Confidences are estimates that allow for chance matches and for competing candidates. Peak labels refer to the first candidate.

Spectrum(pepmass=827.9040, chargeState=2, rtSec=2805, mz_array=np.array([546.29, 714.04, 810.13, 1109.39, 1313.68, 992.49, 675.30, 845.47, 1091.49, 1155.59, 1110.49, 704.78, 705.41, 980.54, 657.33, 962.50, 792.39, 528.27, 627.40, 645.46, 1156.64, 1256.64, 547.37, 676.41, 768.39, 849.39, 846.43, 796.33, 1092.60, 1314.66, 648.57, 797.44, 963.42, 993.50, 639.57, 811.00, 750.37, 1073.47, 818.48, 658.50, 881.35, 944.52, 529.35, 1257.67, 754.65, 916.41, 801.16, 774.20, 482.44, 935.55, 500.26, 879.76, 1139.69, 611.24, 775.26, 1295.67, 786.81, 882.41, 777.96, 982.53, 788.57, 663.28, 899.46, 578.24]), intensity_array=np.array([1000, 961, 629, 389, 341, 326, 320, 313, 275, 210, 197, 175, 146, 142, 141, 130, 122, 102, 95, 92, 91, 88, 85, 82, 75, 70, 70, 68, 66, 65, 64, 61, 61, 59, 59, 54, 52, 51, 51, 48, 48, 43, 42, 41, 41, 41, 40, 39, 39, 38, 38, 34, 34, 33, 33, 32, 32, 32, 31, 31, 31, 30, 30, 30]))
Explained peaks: 546.29 y5, 714.04 y13^2+, 1313.68 y12, 992.49 y9, 675.30 y6, 845.47 y8, 1091.49 b10-H2O, 1155.59 y10, 980.54 b9, 657.33 y6-H2O or y12^2+, 962.50 b9-H2O, 792.39 b7-H2O, 528.27 y5-H2O, 645.46 b6-H2O, 1156.64 y10 iso1, 1256.64 y11, 547.37 y5 iso1, 676.41 y6 iso1, 849.39 b8-H2O, 846.43 y8 iso1, 1092.60 b10-H2O iso1, 1314.66 y12 iso1, 963.42 b9-H2O iso1, 993.50 y9 iso1, 1257.67 y11 iso1, 500.26 b5, 1295.67 y12-H2O, 788.57 y7, 663.28 b6
Likeliest peptide: EVIGTYM[Oxidation]GLEPTNSK - almost certain, 99%
Chemical formula: C71H115N17O26S; Error: +0.9 ppm; Explained intensity: 65%; Bond coverage: 9 of 14; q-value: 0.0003; Neutral mass: 1653.793 Da; Order not shown by the fragments: E1-V2, P11-K15

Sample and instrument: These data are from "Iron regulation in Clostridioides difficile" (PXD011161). Source species: Clostridioides difficile 050-P50-2011. Conditions of this sample: material: cells (cytoplasmic proteome); genotype: wild type; treatment: high iron; dose: 15 µM iron; time: exponential growth phase; medium: Clostridium difficile minimal medium (CDMM). Cleavage enzyme: trypsin. Measured on LTQ Orbitrap Elite (CID). The fragment scans are low resolution (about ±0.5 m/z).